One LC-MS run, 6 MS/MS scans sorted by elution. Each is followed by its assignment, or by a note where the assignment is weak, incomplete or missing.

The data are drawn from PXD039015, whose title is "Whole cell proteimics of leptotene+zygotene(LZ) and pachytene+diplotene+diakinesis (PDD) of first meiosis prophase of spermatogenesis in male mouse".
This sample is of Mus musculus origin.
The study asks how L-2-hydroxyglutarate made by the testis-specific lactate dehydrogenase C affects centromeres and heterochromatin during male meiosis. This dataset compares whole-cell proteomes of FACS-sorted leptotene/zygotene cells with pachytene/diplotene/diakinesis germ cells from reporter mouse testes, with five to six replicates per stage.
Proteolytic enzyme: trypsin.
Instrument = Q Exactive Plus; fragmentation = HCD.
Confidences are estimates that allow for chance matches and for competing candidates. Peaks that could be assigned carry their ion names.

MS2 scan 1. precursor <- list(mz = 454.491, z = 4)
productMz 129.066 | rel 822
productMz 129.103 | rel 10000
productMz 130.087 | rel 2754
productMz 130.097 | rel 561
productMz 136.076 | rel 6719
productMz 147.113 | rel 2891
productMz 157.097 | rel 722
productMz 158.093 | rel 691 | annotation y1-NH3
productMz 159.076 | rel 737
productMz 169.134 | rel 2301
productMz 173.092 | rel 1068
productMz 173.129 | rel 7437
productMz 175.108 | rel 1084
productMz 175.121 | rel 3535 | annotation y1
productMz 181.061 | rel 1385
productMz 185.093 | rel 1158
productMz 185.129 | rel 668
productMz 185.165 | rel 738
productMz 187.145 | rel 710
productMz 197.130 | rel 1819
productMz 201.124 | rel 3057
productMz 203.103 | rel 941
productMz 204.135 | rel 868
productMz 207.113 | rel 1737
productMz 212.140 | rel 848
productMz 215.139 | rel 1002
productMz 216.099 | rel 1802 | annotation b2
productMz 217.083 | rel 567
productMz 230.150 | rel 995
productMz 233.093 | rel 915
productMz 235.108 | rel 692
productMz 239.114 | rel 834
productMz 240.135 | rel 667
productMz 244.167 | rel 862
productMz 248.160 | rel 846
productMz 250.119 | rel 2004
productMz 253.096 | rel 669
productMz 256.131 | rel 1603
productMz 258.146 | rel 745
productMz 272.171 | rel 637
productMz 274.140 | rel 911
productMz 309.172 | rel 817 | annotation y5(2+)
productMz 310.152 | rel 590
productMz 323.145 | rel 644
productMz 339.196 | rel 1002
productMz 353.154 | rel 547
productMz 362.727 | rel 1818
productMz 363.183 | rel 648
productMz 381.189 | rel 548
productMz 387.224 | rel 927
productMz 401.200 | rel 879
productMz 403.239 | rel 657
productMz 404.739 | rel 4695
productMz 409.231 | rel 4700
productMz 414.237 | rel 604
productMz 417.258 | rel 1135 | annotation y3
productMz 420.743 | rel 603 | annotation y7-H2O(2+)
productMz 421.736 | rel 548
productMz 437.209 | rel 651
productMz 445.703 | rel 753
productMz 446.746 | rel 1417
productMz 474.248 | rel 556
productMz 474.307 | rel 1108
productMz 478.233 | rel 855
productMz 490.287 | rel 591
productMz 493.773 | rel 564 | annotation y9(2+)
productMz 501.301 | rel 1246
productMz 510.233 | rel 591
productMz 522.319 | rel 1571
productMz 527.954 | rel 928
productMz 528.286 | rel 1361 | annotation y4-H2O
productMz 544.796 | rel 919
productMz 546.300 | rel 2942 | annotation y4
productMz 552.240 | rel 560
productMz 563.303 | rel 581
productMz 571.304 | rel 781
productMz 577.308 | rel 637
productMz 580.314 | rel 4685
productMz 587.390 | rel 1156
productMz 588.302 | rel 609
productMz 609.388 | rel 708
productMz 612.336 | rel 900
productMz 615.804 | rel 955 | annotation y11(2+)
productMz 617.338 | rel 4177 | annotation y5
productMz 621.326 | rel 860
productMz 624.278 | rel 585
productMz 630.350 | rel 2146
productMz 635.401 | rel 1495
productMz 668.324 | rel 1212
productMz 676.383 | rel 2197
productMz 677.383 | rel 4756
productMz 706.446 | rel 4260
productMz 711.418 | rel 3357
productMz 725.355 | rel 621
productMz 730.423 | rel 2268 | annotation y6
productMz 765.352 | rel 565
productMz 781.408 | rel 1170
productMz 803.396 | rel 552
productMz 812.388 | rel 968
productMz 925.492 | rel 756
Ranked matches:
1) SQQLKDEGAQLAENKR	0.90
Theoretical neutral mass: 1813.9282 Da | Explained intensity: 14% | Measured neutral mass: 1813.935 Da
Another precursor seems to contribute: TTALIPHR (2+, m/z 454.77): b2 203.103, b3 274.140, b4 387.224, y3 409.231, y4 522.319, y5 635.401

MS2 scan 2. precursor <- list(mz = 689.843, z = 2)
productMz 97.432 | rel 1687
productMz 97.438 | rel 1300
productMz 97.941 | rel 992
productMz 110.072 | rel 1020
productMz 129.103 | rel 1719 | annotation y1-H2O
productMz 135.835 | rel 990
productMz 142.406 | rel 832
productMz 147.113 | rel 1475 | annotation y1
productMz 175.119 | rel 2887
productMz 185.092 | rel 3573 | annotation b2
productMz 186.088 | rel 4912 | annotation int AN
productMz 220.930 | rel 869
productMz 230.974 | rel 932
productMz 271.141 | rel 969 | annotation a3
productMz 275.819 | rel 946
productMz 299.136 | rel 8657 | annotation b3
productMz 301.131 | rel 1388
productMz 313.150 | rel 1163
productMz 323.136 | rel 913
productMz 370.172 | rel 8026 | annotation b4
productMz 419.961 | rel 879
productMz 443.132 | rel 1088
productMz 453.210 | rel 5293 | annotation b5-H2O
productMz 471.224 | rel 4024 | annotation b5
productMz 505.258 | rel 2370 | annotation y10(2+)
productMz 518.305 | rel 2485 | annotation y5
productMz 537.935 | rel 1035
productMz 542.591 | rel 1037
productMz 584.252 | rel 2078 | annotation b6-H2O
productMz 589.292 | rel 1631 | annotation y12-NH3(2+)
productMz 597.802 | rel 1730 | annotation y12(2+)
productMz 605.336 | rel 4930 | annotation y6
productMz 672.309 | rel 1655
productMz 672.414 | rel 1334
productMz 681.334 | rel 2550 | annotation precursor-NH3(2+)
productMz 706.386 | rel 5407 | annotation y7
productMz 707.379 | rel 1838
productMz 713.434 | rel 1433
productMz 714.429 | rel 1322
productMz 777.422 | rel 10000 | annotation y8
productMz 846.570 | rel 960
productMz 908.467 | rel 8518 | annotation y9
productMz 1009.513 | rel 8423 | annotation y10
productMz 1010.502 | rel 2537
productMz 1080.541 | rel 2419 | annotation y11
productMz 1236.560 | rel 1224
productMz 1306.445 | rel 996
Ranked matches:
1) (ac)-AANATMATSGSARK	0.99
Theoretical neutral mass: 1377.6671 Da | Explained intensity: 73% | Measured neutral mass: 1377.671 Da

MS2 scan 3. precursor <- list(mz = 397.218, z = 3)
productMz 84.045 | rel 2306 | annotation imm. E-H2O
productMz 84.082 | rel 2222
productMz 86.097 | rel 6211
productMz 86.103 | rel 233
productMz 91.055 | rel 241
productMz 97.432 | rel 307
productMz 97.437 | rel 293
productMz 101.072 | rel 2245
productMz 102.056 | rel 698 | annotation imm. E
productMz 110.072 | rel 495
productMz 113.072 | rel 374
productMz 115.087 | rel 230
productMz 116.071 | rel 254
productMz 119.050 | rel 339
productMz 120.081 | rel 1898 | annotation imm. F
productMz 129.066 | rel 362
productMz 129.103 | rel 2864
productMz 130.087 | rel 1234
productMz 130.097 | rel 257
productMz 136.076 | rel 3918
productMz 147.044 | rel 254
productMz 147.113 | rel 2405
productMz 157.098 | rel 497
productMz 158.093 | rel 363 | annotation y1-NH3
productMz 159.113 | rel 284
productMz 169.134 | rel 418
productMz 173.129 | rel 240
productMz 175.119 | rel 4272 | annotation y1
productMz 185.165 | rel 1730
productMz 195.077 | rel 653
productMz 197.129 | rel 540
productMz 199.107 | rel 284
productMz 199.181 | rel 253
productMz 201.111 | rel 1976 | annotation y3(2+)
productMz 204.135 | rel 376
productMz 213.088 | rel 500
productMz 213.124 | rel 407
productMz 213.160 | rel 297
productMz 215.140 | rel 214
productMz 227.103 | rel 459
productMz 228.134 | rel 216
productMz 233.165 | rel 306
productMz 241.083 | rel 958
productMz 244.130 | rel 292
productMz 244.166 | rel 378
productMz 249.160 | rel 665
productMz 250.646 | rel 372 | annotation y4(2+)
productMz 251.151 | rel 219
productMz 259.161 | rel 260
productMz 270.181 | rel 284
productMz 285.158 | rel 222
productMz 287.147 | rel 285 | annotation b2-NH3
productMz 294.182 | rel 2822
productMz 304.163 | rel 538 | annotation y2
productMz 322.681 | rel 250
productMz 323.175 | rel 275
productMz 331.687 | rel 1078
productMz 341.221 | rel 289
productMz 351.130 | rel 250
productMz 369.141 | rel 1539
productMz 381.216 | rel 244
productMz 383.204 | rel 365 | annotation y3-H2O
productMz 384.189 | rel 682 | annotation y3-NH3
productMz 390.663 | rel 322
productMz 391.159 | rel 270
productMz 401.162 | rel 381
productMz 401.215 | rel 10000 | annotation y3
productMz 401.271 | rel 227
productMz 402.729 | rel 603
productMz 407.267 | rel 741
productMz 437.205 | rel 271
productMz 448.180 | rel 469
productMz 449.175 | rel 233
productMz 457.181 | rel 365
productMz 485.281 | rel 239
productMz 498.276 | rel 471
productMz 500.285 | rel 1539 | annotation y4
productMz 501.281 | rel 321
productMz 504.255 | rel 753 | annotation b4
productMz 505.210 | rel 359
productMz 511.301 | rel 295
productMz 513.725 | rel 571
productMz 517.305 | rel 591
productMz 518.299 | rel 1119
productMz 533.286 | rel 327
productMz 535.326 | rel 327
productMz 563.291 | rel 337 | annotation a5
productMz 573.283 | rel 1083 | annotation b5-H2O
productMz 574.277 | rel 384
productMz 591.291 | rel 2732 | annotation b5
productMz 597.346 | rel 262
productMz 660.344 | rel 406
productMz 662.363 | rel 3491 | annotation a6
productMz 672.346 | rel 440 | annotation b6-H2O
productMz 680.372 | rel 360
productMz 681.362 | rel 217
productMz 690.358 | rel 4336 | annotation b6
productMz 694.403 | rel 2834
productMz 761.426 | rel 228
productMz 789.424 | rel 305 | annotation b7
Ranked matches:
1) FRAESVVPER	0.99
Theoretical neutral mass: 1188.6251 Da | Explained intensity: 41% | Measured neutral mass: 1188.632 Da

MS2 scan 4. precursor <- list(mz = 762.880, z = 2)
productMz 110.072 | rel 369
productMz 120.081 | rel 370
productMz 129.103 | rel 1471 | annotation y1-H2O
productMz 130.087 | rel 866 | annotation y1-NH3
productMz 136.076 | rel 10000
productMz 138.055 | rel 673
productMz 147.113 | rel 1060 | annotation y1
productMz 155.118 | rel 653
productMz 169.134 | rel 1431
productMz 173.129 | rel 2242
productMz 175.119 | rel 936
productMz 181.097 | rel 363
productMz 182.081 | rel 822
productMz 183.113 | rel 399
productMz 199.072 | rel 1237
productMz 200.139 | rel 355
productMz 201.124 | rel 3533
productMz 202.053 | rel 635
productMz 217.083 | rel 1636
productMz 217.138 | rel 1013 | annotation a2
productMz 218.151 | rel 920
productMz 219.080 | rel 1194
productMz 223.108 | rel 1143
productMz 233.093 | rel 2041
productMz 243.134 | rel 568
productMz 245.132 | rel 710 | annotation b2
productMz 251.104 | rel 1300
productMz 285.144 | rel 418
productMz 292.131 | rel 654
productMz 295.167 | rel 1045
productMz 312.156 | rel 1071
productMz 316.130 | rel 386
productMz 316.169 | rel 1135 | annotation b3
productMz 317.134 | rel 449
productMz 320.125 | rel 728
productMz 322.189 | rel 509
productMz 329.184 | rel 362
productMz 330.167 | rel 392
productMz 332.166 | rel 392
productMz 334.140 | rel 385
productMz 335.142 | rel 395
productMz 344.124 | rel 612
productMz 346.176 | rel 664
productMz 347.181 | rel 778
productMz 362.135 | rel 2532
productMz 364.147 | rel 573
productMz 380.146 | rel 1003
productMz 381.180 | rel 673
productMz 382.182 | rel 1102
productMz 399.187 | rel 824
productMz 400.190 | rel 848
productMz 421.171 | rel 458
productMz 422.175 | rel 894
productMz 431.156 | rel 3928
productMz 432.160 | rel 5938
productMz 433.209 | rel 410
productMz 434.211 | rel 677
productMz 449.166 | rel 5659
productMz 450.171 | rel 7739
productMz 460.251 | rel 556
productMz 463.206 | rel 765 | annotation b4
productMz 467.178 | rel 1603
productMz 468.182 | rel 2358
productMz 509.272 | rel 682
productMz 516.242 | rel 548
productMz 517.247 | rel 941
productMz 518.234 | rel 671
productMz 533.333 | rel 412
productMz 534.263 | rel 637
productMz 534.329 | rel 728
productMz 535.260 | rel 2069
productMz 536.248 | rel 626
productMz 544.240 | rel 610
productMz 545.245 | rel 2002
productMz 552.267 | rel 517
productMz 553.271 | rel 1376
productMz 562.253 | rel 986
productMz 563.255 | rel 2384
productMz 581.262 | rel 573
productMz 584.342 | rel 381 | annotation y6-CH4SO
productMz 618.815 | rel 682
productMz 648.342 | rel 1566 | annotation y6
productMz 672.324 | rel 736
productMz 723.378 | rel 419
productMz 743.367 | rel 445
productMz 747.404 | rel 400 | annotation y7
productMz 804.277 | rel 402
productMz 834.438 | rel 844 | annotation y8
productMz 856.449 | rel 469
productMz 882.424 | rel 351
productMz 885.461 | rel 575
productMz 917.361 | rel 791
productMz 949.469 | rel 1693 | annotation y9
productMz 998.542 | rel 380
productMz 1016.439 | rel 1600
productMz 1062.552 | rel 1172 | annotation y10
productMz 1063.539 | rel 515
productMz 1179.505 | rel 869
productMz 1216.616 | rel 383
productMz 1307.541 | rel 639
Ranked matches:
1) LMAM(ox)IDSVGPM(ox)TVK	0.90
Theoretical neutral mass: 1523.7398 Da | Explained intensity: 11% | Measured neutral mass: 1523.745 Da

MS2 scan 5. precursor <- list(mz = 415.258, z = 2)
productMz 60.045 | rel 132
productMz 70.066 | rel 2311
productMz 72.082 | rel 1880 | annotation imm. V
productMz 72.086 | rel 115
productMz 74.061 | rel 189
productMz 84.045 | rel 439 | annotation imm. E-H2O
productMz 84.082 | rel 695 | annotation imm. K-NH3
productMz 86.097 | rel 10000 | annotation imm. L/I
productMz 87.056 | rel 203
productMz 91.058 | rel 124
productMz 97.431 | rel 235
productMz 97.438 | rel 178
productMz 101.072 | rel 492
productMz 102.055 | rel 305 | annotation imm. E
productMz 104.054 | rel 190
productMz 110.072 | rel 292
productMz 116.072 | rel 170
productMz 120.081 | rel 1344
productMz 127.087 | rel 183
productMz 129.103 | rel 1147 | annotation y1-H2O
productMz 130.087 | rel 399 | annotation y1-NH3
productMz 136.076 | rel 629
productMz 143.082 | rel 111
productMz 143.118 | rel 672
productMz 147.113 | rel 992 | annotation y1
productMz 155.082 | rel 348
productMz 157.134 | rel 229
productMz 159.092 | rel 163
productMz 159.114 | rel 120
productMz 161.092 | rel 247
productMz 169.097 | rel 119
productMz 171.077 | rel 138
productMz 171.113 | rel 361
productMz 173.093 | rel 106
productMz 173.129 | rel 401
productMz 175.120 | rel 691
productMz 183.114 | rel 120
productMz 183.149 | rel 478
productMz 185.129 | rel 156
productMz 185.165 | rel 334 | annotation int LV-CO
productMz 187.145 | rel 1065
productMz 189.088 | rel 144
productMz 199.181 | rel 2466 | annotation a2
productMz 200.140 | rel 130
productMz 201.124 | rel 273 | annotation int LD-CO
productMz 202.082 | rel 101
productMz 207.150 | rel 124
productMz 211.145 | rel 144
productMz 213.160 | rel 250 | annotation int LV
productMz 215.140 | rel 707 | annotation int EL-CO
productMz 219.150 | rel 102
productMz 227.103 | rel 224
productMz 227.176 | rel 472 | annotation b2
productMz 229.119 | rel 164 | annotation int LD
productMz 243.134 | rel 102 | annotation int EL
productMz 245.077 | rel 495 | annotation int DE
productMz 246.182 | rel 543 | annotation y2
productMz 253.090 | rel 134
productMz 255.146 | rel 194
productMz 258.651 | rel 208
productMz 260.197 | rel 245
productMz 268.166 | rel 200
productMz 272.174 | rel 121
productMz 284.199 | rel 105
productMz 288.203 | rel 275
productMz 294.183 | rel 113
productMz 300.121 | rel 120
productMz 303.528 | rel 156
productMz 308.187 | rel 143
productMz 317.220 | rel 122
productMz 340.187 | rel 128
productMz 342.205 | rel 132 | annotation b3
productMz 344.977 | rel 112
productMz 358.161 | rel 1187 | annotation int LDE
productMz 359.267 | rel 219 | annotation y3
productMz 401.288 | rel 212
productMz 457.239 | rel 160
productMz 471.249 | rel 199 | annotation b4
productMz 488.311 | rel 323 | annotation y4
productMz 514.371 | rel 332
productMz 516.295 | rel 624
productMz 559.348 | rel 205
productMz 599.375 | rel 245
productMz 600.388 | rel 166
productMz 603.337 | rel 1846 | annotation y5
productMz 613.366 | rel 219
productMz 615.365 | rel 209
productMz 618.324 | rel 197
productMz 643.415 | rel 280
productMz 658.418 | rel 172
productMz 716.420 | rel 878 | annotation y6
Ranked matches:
1) LLDELVK	0.50
2) LIDELVK	0.50
Measured neutral mass: 828.501 Da

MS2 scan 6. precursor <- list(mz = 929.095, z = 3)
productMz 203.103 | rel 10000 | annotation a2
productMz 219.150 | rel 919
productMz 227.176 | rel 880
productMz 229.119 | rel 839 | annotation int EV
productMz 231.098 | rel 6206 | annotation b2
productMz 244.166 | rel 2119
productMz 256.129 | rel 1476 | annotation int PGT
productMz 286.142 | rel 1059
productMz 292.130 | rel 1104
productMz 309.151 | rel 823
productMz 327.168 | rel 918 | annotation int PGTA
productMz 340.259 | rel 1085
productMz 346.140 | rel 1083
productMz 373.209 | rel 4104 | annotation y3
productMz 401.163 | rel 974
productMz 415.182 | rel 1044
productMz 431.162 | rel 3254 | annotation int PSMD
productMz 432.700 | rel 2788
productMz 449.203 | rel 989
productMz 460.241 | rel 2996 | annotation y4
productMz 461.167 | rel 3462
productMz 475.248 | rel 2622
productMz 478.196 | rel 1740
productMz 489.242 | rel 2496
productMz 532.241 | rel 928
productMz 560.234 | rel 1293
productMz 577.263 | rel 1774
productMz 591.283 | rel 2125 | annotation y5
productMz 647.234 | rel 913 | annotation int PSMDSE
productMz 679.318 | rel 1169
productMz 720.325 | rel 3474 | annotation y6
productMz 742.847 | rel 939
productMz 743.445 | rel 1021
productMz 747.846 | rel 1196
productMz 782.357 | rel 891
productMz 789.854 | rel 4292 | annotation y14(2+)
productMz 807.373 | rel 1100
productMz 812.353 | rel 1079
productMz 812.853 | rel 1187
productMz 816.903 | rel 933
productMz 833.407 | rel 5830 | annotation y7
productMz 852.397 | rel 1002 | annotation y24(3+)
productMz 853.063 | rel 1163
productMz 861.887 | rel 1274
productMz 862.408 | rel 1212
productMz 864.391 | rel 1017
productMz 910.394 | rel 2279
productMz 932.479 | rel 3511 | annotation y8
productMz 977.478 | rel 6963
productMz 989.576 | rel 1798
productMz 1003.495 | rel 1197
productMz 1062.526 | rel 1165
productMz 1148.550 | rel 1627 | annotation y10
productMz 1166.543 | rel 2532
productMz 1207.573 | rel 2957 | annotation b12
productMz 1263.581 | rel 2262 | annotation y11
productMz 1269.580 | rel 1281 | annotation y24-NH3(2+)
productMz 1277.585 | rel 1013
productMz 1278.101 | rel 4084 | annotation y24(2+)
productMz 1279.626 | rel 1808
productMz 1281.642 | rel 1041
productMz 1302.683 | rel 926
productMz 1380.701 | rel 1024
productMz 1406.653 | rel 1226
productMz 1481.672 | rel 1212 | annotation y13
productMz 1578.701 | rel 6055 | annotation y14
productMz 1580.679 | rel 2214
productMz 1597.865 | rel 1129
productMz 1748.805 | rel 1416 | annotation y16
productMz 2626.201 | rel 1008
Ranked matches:
1) TEPGTATNHQGLPSMDSEVLEMSPEK	0.90
Theoretical neutral mass: 2784.2582 Da | Explained intensity: 50% | Measured neutral mass: 2784.263 Da